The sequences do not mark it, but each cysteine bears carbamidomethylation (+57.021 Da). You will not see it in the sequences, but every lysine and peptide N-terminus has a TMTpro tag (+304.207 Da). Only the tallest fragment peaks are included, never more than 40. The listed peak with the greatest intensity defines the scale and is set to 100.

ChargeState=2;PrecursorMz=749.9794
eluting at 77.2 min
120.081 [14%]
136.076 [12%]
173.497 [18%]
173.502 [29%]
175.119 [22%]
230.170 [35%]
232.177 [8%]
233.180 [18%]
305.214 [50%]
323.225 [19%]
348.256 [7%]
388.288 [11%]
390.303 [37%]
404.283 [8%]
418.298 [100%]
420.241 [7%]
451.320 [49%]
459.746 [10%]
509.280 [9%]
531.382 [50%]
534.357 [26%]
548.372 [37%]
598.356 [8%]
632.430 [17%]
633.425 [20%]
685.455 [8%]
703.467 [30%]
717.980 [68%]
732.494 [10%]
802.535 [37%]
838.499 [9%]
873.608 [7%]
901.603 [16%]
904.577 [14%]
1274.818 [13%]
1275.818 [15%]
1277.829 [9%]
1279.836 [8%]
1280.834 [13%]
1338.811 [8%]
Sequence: LITAVVM[Oxidation]K
Estimated probability: 99%
Mods: oxidation on M7; Molecular formula: C56[13C]14H125N11[15N]4O17S; Calculated mass: 1497.9450 Da; Precursor error: -0.5 ppm; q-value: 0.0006; Organism: Rattus norvegicus; Precursor neutral mass: 1497.944 Da
Fragment annotation: tag ion (305.214), a1 (390.303), b1 (418.298), y1 (451.320), b2 (531.382), y2-CH4SO (534.357), y2 (598.356), b3 (632.430), y3-CH4SO (633.425), b4-H2O (685.455), b4 (703.467), parent-CH4SO 2+ (717.980), y4-CH4SO (732.494), b5 (802.535), a6 (873.608), b6 (901.603), y6-CH4SO (904.577)

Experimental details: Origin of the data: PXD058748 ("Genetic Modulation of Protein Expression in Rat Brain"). Derived from Rattus norvegicus. Recorded for this sample: material: whole brain. The peptides come from proteins digested with trypsin. Fragmentation: HCD; instrument: Orbitrap Fusion.